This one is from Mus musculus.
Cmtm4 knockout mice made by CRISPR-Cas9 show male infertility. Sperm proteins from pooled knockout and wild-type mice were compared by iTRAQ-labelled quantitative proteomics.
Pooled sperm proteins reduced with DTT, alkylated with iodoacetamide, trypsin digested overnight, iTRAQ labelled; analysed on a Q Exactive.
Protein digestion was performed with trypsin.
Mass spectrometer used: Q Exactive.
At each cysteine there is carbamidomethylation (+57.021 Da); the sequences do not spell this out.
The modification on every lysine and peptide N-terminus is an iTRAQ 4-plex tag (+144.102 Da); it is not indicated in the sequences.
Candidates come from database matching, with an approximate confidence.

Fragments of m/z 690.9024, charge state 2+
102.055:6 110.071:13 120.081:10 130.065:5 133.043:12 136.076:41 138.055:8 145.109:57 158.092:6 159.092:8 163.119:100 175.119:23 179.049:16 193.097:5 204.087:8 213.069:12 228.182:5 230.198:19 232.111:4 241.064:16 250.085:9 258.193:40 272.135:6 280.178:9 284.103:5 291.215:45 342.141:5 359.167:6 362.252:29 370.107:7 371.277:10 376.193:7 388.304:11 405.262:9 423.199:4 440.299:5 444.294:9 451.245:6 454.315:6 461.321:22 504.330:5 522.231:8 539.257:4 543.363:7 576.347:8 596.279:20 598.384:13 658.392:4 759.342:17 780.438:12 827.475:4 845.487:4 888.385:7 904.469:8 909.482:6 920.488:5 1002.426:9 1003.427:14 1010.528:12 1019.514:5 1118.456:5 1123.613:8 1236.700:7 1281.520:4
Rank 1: IITEGFDVAK (confidence 0.99)
PTMs: only the fixed ones
Monoisotopic mass: 1379.7904 Da
Bond coverage: 9 of 9
From protein: T-complex protein 1 subunit zeta-2 (Cct6b, Q61390)
Location: 118-127
Protein's organism: Mus musculus
Order taken from the database: none
Peak labels:
102.055 6 imm E
110.071 13 unassigned
120.081 10 imm F
130.065 5 unassigned
133.043 12 unassigned
136.076 41 unassigned
138.055 8 unassigned
145.109 57 tag ion
158.092 6 unassigned
159.092 8 unassigned
163.119 100 unassigned
175.119 23 unassigned
179.049 16 unassigned
193.097 5 unassigned
204.087 8 unassigned
213.069 12 unassigned
228.182 5 unassigned
230.198 19 a1
232.111 4 unassigned
241.064 16 unassigned
250.085 9 unassigned
258.193 40 b1
272.135 6 unassigned
280.178 9 unassigned
284.103 5 unassigned
291.215 45 y1
342.141 5 unassigned
359.167 6 unassigned
362.252 29 y2
370.107 7 unassigned
371.277 10 b2
376.193 7 unassigned
388.304 11 unassigned
405.262 9 unassigned
423.199 4 unassigned
440.299 5 unassigned
444.294 9 y3-NH3
451.245 6 unassigned
454.315 6 b3-H2O
461.321 22 y3
504.330 5 unassigned
522.231 8 unassigned
539.257 4 unassigned
543.363 7 unassigned
576.347 8 y4
596.279 20 unassigned
598.384 13 unassigned
658.392 4 b5
759.342 17 unassigned
780.438 12 y6
827.475 4 unassigned
845.487 4 unassigned
888.385 7 unassigned
904.469 8 unassigned
909.482 6 y7
920.488 5 b7
1002.426 9 unassigned
1003.427 14 unassigned
1010.528 12 y8
1019.514 5 unassigned
1118.456 5 unassigned
1123.613 8 y9
1236.700 7 unassigned
1281.520 4 unassigned